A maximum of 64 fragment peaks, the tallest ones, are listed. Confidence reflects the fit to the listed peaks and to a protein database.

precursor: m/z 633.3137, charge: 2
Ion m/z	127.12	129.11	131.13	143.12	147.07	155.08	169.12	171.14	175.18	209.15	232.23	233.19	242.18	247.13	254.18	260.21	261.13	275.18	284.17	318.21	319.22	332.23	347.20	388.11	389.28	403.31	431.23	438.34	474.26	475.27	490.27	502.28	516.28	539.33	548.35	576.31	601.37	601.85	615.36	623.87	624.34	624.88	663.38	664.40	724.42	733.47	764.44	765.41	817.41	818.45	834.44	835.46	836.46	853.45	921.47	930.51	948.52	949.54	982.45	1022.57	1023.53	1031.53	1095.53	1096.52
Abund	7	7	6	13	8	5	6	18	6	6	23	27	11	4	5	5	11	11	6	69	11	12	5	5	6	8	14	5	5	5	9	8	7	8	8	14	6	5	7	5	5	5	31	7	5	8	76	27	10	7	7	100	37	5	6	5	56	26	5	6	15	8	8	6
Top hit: AVM[Oxidation]IATSTQDGR 99%
Precursor error: +3.7 ppm; Explained intensity: 68%; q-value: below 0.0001; Organism: Nitrosopumilus maritimus
Peak assignments: 143.12 [a(2)]; 171.14 [b(2)]; 175.18 [y(1)]; 232.23 [y(2)]; 318.21 [b(3)]; 332.23 [y(6)^2]; 347.20 [y(3)]; 403.31 [a(4)]; 431.23 [b(4)]; 474.26 [a(5)]; 502.28 [b(5)]; 548.35 [y(10)^2]; 576.31 [y(5)]; 624.34 [p-H2O^2]; 663.38 [y(6)]; 664.40 [y(6) isotope]; 764.44 [y(7)]; 765.41 [y(7) isotope]; 817.41 [y(8)-H2O]; 835.46 [y(8)]; 836.46 [y(8) isotope]; 930.51 [y(9)-H2O]; 948.52 [y(9)]; 949.54 [y(9) isotope]; 1095.53 [y(10)]; 1096.52 [y(10) isotope]

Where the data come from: Species of origin: Nitrosopumilus maritimus SCM1. Recorded for this sample: strain: SCM1; material: whole cells; medium: trace metal clean medium with 1 mM ammonia. Proteolytic enzyme: trypsin. Instrument: Orbitrap Fusion. Fragment tolerance: 0.5 m/z.